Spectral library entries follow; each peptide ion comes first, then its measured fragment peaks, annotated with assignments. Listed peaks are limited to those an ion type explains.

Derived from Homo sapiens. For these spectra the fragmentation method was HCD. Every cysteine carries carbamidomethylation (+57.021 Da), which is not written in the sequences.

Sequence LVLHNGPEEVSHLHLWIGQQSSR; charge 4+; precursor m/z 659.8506
[110.072 19] <Imm-H>
[159.093 34] <Imm-W>
[175.120 6] <y_1>
[185.166 20] <a_2>
[213.161 11] <b_2>
[223.157 8] <internal-LH-CO>
[225.099 4] <internal-SH>
[227.104 6] <internal-PE>
[251.151 22] <internal-LH>
[252.112 5] <internal-HN>
[272.177 8] <internal-LW-CO>
[300.172 6] <internal-LW>
[349.185 13] <y_3>
[460.218 6] <y_4-NH3>
[463.305 5] <b_4>
[477.245 19] <y_4>
[577.350 5] <b_5>
[605.302 14] <y_5>
[634.372 5] <b_6>
[645.299 10] <y_6-NH3>
[648.326 5] <b_12-NH3++>
[656.840 4] <b_12++>
[662.326 100] <y_6>
[713.384 6] <b_13++>
[773.397 5] <b_14-NH3++>
[775.409 48] <y_7>
[781.911 21] <b_14++>
[838.454 15] <b_15++>
[888.969 5] <y_15++>
[961.492 21] <y_8>
[989.512 7] <b_9>
[1074.574 10] <y_9>
[1211.635 8] <y_10>
[1425.762 5] <b_13>
Posterior probability: 0.99